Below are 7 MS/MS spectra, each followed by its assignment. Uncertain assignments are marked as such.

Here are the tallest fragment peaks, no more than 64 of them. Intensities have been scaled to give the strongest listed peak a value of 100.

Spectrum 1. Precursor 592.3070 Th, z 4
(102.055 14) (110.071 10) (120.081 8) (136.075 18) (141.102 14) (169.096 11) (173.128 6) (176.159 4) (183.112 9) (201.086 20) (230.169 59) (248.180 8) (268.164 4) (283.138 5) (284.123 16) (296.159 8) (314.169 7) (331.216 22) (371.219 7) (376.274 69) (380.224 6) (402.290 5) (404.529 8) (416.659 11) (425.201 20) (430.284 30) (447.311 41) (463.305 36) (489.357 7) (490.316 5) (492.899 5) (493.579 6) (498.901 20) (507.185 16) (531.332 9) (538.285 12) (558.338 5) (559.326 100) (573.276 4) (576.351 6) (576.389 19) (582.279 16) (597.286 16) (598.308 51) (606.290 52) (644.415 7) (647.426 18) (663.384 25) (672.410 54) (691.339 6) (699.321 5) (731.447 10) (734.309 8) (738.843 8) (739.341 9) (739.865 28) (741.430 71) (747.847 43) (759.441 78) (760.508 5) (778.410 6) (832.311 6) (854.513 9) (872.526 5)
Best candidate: [TMT6plex]-TVELSIPADPANLDSEAK[TMT6plex] and a calcium ion in place of two protons (+37.947 Da), position not fixed by the fragments, probability 0.90
Peak identities: b3 559.33; b5 759.44; b5-H2O 741.43; y1 376.27; whole tag 230.17; b4 672.41; y9^2+ 606.29; y12^2+ 747.85; y2 447.31; b2 430.28; y4 663.38; b1 331.22; internal EA 201.09; y9-H2O^2+ 597.29; internal PAD 284.12; internal PA-CO 141.10; Imm-E 102.06; internal PA 169.10; a5 731.45; a3 531.33; y12-NH3^2+ 739.34; b6-H2O 854.51; y12-H2O^2+ 738.84; a4 644.42; y3 576.35; y11^2+ 699.32; y3-H2O 558.34; internal PAN 283.14; b6 872.53; a2 402.29

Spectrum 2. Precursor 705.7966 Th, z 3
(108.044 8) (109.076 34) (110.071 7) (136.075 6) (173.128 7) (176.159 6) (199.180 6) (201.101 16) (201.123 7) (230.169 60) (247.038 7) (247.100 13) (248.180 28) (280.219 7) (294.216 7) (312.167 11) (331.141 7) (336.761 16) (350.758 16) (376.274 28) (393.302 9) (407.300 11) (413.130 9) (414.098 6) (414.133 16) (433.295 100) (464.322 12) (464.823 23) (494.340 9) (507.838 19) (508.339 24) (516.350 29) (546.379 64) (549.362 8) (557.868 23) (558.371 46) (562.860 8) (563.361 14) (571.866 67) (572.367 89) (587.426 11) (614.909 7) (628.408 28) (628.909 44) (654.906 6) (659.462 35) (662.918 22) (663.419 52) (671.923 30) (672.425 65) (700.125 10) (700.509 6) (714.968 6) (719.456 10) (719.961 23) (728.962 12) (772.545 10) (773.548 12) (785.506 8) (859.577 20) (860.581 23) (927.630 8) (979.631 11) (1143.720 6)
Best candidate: [TMT6plex]-K[TMT6plex]LINSQISLLIGK[TMT6plex] at M+1, probability 0.85
Cleavages seen: 12 of 12
Peak identities: y2 433.30; b6^2+ isotope 572.37; b6^2+ 571.87; b8^2+ isotope 672.43; y3 546.38; whole tag 230.17; b8-H2O^2+ isotope 663.42; b7^2+ isotope 628.91; y4 659.46; b8^2+ 671.92; b7^2+ 628.41; y1 376.27; b5^2+ isotope 508.34; b9-H2O^2+ isotope 719.96; y6 isotope 860.58; b4^2+ isotope 464.82; b8-H2O^2+ 662.92; y6 859.58; b5^2+ 507.84; b2^2+ 350.76; b6-H2O^2+ isotope 563.36; b4^2+ 464.32; y5 isotope 773.55; b3^2+ 407.30; b1 587.43; b9-H2O^2+ 719.46; y5 772.55; b6-H2O^2+ 562.86; b4 927.63; b1^2+ 294.22; internal IS 201.12; internal IS-CO 173.13; b2 700.51

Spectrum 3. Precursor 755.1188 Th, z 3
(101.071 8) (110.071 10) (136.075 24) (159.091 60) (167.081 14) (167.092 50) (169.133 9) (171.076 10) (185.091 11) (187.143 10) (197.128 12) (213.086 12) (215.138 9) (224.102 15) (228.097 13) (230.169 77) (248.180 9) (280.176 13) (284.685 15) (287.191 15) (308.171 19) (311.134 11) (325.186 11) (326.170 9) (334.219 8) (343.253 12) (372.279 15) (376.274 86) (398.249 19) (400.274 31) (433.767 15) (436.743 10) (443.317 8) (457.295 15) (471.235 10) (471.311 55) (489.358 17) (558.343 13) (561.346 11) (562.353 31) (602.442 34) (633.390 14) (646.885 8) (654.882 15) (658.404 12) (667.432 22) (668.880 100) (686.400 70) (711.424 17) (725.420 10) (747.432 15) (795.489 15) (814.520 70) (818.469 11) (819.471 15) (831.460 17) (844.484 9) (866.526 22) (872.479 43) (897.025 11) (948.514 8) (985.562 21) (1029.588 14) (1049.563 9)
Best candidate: [TMT6plex]-GLAPVQAYLH[Carbamidomethyl]IPDIIK[TMT6plex], probability 0.90
Precursor mass error: -7.1 ppm; Cleavages seen: 13 of 15
Peak identities: b10^2+ 668.88; y1 376.27; whole tag 230.17; y5 814.52; b3 471.31; y3 602.44; b2 400.27; Imm-Y 136.08; b7 866.53; b5 667.43; internal LH[Carbamidomethyl] 308.17; b13^2+ 831.46; y2 489.36; b1 287.19; b6 795.49; a2 372.28; b8 1029.59; internal LH[Carbamidomethyl]-CO 280.18; internal PD 213.09; internal PV 197.13; internal PVQ 325.19; y13^2+ 897.03; internal PD-CO 185.09; y7^2+ 561.35; b11^2+ 725.42; Imm-H 110.07; internal YLH[Carbamidomethyl] 471.24; internal PV-CO 169.13; internal IPD 326.17; a3 443.32; Imm-Q 101.07

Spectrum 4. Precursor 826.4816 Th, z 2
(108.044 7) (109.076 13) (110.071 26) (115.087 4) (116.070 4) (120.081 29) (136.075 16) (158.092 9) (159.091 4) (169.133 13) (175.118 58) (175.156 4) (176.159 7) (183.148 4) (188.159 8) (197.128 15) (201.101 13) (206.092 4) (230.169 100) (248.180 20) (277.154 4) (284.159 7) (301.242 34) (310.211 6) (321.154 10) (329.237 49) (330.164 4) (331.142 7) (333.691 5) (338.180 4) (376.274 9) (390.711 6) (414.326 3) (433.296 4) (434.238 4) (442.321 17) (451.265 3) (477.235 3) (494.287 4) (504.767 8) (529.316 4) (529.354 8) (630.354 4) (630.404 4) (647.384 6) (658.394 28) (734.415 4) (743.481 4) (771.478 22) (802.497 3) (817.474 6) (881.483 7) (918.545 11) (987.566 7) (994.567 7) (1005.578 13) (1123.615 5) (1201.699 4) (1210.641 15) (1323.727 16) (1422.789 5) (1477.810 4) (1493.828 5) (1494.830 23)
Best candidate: not identified

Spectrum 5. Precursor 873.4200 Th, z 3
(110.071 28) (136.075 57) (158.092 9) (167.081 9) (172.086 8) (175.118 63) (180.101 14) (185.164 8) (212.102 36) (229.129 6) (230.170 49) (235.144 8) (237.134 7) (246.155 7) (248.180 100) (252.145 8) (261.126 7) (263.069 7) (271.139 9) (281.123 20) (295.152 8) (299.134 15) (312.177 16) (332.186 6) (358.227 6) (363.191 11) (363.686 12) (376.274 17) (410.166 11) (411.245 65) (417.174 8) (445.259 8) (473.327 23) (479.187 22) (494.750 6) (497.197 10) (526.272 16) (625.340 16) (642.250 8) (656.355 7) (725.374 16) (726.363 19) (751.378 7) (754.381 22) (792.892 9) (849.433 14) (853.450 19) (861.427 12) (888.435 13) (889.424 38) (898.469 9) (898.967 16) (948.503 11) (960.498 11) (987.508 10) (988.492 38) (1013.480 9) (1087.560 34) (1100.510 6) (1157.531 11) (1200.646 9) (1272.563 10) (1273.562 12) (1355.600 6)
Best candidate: no peptide assigned

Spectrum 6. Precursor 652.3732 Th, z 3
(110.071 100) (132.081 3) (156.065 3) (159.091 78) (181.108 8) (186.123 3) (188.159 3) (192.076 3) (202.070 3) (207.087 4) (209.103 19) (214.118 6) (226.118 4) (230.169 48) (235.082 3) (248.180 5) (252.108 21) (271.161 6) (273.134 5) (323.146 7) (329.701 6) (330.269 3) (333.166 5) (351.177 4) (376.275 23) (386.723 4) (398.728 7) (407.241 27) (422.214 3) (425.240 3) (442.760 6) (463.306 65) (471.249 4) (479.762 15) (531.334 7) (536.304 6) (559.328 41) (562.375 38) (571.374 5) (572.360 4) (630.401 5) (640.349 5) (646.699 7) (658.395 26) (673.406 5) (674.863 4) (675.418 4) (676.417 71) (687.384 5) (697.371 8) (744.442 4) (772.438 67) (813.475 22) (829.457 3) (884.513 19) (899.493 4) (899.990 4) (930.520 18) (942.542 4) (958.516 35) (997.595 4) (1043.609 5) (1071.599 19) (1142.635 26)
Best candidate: [TMT6plex]-TK[Succinyl]VNWLAHNVSK[TMT6plex], probability 0.90
Precursor mass error: -3.3 ppm; Cleavages seen: 10 of 11
Peak identities: Imm-H 110.07; Imm-W 159.09; y4 676.42; b4 772.44; y2 463.31; whole tag 230.17; b2 559.33; y3 562.38; b5 958.52; y5^2+ 407.24; b7 1142.64; b3 658.40; y1 376.28; y5 813.48; internal HN 252.11; b6 1071.60; internal AH 209.10; y6 884.51; a5 930.52; b5^2+ 479.76; internal AH-CO 181.11; b9^2+ 697.37; y5-NH3^2+ 398.73; a2 531.33; internal AHN 323.15; precursor-NH3^3+ 646.70; internal VN 214.12; b3^2+ 329.70; b6^2+ 536.30; b2-H2O^2+ 271.16; y6^2+ 442.76; a6 1043.61; b8^2+ 640.35; a3 630.40; b4^2+ 386.72; b5-NH3^2+ 471.25; y7 997.60; a4 744.44; internal HNV 351.18; internal AHNV 422.21; internal VN-CO 186.12

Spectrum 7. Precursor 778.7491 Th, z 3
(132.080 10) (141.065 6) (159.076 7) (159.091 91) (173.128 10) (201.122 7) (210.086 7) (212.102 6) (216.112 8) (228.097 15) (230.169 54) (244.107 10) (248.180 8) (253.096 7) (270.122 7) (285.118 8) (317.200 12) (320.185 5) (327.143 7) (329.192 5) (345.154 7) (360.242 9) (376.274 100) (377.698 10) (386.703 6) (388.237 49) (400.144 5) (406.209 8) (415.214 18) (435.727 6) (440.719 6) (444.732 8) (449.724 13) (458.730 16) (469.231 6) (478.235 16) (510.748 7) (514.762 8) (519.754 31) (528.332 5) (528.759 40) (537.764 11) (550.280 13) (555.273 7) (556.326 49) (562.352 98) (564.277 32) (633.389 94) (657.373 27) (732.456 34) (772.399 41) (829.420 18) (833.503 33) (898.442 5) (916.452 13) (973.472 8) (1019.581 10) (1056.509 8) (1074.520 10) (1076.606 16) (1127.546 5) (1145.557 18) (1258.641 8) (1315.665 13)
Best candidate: [TMT6plex]-SAPATDGSGTALGWTVAWK[TMT6plex], probability 0.99
Precursor mass error: -7.1 ppm; Cleavages seen: 17 of 18; Specificity: one end was not made by the enzyme
Peak identities: y1 376.27; y2 562.35; y3 633.39; Imm-W 159.09; whole tag 230.17; b4 556.33; b2 388.24; b6 772.40; y4 732.46; y5 833.50; b5 657.37; b11 1145.56; b7 829.42; y7 1076.61; b13 1315.67; b8 916.45; b1 317.20; b10 1074.52; internal TV-CO 173.13; internal GW 244.11; y6 1019.58; a2 360.24; b9 973.47; internal GW-CO 216.11; b12 1258.64; b10-H2O 1056.51; internal GWT-H2O 327.14; internal TV 201.12; internal GT 159.08; internal GWT 345.15; internal GT-H2O 141.07; a4 528.33; b11-H2O 1127.55; b8-H2O 898.44

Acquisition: Species sampled: Mus musculus. The sample: material: CD4+ T cell blasts; extract: streptavidin affinity purification; mixed: p110δ-AviTag vs control pull-down, unstimulated vs TCR-stimulated. Protease for the digest: trypsin. Instrument: Q Exactive Plus, HCD.